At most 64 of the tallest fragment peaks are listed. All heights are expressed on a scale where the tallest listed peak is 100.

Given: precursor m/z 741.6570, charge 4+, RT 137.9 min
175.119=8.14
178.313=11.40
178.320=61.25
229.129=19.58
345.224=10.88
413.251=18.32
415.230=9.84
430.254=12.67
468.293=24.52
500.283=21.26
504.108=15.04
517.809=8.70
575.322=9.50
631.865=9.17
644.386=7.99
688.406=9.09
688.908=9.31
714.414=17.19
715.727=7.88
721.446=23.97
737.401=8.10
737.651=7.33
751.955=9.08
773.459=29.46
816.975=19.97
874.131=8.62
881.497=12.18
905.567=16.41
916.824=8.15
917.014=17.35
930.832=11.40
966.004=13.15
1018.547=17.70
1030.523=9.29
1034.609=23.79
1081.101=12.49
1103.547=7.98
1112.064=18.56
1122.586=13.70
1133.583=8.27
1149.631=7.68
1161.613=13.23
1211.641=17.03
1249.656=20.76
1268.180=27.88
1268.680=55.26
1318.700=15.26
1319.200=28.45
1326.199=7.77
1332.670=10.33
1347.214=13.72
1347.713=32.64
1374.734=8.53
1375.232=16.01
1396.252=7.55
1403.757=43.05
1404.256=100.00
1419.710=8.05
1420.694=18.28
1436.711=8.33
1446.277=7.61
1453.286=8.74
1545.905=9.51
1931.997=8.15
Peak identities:
mz,ion
175.119,y1
345.224,y3
430.254,z4
644.386,z6
1018.547,z9
1332.670,z12
1419.710,z13
966.004,z18++
1030.523,z19++
1122.586,z21++
468.293,c4
721.446,c6
905.567,c8
1034.609,c9
517.809,c9++
1149.631,c10
575.322,c10++
631.865,c11++
688.406,c12++
1545.905,c14
773.459,c14++
816.975,c15++
881.497,c16++
917.014,c17++
1081.101,c20++
1211.641,c22++
1268.180,c23++
1318.700,c24++
1347.214,c25++
1403.757,c26++
737.401,parent-NH3++++
688.908,c12++ iso1
737.651,parent-NH3++++ iso1
1268.680,c23++ iso1
1319.200,c24++ iso1
1347.713,c25++ iso1
1404.256,c26++ iso1
Peptide: LSLHRPALEDLLLGSEANLTC(cam)TLTGLR
Confidence in the match: firm
Also possible: none in contention
Modified residues: carbamidomethylation on C21
Elemental formula: C128H219N37O41S
Calculated mass: 2962.5910 Da
Error: +2.7 ppm
Matched intensity: 65%
Neutral mass: 2962.599 Da
Order not shown by the fragments: L1-H4, R5-P6, A7-L8, L13-G14, L19-T20

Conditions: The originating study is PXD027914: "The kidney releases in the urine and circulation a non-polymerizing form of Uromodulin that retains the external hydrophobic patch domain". The specimen is from Homo sapiens. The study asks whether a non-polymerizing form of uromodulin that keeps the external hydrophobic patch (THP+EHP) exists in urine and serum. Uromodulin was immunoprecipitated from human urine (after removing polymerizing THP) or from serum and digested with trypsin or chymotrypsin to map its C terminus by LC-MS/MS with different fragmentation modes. The digestion used trypsin. Fragmentation method: EThcD.